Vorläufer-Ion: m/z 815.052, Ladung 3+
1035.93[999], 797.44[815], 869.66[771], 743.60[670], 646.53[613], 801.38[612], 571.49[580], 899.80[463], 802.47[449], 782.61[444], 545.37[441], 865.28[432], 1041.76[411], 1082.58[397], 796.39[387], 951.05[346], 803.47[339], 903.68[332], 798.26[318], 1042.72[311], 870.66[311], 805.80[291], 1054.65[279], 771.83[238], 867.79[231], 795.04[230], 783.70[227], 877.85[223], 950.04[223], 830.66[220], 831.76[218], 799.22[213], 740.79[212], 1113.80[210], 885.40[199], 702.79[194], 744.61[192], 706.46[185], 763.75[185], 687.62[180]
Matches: {"YVDFFEPNTQAVEWATPWSR": "strong, 90%"}
Modifications: none; Share of listed intensity explained: 21%; Protein's organism: Selaginella moellendorffii; Measured neutral mass: 2442.134 Da; Order not shown by the fragments: Y1-E6, P7-V12, W14-A15, P17-R20
Fragment assignments: 545.37 y4, 646.53 y5 +T, 903.68 y7 +WA, 801.38 b6, 706.46 b12++, 899.80 b15++ +EWA, 950.04 b16++ +T, 1113.80 b9 or y9-H2O

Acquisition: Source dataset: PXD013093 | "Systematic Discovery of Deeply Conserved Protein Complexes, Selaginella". The sample was obtained from Selaginella moellendorffii. The sample: run type: fraction series; material: green tissue; extract: native protein extract, size exclusion chromatography; fraction: SEC fraction 04. The proteins had been digested by trypsin. Run on Orbitrap Fusion Lumos. Low-resolution MS/MS; allow 0.5 m/z on fragment masses.